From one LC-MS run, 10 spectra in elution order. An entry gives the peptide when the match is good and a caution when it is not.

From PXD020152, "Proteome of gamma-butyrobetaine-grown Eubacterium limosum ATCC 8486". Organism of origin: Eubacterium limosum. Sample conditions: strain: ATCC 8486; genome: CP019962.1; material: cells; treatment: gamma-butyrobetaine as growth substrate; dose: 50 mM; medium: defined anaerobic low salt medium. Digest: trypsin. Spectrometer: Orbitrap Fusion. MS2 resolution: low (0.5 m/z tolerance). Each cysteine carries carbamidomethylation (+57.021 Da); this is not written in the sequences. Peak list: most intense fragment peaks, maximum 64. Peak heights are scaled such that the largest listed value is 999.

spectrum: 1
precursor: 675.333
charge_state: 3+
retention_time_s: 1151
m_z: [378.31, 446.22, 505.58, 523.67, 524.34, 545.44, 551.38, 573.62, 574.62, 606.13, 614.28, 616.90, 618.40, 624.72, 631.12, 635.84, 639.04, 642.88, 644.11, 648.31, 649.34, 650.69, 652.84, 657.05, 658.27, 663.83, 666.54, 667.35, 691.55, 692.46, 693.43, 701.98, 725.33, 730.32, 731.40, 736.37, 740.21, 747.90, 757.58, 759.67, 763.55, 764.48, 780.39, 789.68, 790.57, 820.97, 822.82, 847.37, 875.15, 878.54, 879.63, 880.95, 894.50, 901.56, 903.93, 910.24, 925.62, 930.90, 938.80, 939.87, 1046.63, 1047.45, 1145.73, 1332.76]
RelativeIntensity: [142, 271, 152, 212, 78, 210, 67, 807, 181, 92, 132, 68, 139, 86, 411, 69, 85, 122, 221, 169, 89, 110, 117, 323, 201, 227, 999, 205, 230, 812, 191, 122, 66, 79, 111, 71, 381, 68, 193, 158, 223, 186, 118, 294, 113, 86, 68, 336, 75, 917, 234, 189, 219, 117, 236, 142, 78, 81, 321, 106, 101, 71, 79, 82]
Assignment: not identified

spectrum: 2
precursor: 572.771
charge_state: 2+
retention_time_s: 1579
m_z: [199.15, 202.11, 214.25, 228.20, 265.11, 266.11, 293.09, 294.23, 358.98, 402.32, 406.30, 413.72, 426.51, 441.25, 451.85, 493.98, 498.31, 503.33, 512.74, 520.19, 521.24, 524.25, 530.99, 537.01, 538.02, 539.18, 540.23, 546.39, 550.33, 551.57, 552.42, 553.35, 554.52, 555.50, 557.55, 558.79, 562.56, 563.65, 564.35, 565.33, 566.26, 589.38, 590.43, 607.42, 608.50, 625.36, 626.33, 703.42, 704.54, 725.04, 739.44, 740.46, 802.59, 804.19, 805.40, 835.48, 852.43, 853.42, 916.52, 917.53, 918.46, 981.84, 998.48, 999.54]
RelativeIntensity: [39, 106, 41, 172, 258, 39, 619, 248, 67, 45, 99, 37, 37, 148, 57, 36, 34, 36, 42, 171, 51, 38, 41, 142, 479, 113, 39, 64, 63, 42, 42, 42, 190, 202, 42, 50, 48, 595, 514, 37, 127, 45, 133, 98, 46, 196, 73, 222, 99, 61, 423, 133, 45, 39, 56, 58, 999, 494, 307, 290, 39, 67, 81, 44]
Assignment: YEINSPFM[Oxidation]K, probability 60%; else YEINSPYMK, probability 35%
Matched peaks for the leading candidate:
m/z 265.11: a2
m/z 293.09: b2
m/z 406.30: b3
m/z 441.25: y3
m/z 503.33: b4-NH3
m/z 520.19: b4
m/z 538.02: y4
m/z 539.18: y4 isotope
m/z 563.65: p-H2O^2
m/z 589.38: b5-H2O
m/z 590.43: b5-NH3
m/z 607.42: b5 or y5-H2O
m/z 625.36: y5
m/z 626.33: y5 isotope
m/z 739.44: y6
m/z 740.46: y6 isotope
m/z 835.48: y7-NH3
m/z 852.43: y7
m/z 853.42: y7 isotope
m/z 998.48: b8
m/z 999.54: b8 isotope

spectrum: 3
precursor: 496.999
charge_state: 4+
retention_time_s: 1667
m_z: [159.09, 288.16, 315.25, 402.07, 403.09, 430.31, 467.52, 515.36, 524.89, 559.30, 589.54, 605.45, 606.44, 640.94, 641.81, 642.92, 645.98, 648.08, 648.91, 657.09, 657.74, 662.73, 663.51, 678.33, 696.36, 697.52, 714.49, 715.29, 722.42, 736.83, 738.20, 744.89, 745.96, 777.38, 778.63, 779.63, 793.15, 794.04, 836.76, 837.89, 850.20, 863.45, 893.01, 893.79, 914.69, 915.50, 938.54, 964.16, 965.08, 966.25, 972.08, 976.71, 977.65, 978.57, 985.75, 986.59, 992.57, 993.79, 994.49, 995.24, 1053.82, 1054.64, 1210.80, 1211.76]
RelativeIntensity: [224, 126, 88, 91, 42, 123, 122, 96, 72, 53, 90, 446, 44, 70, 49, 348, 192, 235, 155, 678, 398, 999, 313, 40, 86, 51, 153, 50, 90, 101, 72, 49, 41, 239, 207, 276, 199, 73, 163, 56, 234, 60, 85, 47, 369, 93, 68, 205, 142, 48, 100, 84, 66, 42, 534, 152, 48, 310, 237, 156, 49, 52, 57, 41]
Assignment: unassigned

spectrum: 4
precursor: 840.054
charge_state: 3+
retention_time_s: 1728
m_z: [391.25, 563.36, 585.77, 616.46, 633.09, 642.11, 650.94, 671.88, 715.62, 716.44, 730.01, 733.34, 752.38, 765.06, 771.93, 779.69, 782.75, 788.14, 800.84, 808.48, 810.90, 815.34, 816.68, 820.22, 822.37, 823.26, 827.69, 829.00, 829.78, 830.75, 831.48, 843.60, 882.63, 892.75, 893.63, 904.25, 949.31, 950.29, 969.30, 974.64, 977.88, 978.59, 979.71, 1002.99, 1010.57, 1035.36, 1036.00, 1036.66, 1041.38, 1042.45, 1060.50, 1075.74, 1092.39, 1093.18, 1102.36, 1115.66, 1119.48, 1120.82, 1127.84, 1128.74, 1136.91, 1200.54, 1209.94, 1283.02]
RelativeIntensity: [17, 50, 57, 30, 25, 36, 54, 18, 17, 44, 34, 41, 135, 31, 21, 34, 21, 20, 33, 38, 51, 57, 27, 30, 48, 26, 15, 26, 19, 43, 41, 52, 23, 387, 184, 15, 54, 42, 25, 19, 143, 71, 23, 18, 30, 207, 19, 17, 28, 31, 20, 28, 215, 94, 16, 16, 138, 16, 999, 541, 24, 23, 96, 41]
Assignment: unknown

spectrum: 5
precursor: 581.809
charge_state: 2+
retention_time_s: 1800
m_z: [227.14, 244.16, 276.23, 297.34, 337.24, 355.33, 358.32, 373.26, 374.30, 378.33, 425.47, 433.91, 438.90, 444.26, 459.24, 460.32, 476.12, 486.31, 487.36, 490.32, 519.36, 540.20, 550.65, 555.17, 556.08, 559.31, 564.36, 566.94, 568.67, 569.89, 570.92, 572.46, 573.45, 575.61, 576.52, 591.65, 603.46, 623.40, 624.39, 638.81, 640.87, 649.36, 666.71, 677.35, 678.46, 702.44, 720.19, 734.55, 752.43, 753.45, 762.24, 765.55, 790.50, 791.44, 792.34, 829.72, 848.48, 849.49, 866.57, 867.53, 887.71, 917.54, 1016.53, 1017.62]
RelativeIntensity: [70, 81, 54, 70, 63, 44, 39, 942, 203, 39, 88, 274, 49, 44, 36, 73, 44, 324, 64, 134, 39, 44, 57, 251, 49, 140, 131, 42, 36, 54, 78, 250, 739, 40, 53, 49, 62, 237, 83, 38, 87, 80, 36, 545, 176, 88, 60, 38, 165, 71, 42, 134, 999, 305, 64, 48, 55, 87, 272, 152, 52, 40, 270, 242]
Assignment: unknown

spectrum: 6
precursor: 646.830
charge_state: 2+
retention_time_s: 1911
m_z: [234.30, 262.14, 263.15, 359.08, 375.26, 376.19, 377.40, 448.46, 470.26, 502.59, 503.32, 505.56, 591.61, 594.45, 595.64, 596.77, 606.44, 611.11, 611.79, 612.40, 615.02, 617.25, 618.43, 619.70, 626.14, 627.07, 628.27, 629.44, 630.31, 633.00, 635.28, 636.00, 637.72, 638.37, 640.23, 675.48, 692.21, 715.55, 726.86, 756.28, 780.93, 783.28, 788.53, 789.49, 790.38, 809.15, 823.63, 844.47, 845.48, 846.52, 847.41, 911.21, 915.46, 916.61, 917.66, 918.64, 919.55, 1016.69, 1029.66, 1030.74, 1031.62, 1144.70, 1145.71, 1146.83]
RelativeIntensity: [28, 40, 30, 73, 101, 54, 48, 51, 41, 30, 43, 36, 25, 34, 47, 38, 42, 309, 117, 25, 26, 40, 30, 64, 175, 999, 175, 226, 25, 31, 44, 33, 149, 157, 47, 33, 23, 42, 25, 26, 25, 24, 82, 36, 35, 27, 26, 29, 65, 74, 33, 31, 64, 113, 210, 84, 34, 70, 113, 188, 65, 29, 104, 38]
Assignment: not identified

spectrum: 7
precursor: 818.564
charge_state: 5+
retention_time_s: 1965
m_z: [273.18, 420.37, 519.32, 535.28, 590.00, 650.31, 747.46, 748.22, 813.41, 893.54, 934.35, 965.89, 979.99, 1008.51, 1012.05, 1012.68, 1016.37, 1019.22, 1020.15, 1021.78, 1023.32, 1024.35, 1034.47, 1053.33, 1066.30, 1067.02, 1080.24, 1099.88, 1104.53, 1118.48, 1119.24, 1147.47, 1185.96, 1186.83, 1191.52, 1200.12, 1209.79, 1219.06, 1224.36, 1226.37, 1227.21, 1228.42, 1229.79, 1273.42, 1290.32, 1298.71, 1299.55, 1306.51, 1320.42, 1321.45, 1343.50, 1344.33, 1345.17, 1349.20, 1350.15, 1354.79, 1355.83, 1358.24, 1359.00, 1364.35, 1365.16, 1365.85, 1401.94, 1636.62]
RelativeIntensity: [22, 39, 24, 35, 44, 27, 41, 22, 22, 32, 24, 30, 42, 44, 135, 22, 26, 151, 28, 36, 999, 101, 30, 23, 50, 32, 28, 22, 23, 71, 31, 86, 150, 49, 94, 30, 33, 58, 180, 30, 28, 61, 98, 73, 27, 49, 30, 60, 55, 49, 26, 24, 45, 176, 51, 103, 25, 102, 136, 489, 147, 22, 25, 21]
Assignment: none found

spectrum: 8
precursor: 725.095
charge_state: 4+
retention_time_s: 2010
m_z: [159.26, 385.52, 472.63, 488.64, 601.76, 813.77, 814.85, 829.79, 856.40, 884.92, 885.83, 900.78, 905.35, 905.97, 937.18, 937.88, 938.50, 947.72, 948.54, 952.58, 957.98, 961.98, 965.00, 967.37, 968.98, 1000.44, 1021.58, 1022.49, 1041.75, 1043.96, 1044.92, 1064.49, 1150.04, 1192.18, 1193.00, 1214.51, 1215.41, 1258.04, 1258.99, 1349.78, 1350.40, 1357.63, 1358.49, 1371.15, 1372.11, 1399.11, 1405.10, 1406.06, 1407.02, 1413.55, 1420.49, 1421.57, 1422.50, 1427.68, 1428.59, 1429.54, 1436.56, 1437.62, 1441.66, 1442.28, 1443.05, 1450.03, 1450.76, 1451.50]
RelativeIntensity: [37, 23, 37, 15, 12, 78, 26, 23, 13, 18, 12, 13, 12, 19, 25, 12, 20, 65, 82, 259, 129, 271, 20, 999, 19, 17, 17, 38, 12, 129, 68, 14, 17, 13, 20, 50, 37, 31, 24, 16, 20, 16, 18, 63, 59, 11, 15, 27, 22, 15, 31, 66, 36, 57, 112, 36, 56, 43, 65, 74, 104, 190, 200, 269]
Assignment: no reliable match

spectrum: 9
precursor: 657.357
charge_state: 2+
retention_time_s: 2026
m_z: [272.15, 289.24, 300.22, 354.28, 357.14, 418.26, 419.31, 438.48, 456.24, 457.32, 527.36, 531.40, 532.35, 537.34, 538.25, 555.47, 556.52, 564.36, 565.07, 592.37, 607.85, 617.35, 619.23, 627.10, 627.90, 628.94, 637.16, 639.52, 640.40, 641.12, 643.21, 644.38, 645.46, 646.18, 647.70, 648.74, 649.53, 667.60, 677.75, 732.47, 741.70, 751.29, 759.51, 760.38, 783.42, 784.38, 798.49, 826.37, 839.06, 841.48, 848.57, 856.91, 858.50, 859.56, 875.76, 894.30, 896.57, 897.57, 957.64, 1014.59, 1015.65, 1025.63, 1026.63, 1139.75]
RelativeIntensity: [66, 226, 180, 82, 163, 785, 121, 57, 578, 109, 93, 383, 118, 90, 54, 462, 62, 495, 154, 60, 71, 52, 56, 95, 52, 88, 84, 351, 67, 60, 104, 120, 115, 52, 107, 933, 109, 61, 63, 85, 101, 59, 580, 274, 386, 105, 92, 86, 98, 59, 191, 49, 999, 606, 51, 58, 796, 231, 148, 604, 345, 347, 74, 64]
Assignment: ILVVEDNEINR, probability 40%
Matched peaks:
m/z 272.15: y2-NH3
m/z 289.24: y2
m/z 531.40: y4
m/z 532.35: y4 isotope
m/z 648.74: p-H2O^2
m/z 760.38: y6
m/z 783.42: b7
m/z 784.38: b7 isotope
m/z 1025.63: b9
m/z 1026.63: b9 isotope
m/z 1139.75: b10

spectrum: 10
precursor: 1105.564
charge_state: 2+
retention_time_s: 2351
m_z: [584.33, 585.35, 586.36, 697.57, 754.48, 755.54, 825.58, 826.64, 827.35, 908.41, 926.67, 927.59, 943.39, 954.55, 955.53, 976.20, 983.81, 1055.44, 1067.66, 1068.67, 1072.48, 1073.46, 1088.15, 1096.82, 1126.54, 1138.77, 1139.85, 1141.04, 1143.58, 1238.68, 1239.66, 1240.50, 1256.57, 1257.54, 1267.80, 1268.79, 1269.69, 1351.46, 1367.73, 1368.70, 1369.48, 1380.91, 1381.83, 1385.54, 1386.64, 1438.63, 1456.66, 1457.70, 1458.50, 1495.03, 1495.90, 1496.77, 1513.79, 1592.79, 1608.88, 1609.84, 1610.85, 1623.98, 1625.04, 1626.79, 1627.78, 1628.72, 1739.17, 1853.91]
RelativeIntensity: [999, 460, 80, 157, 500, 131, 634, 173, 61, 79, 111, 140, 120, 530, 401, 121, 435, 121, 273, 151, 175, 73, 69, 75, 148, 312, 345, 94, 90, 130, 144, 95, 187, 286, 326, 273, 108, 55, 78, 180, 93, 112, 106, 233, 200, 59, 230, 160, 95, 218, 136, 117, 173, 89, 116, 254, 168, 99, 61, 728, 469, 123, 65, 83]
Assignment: unidentified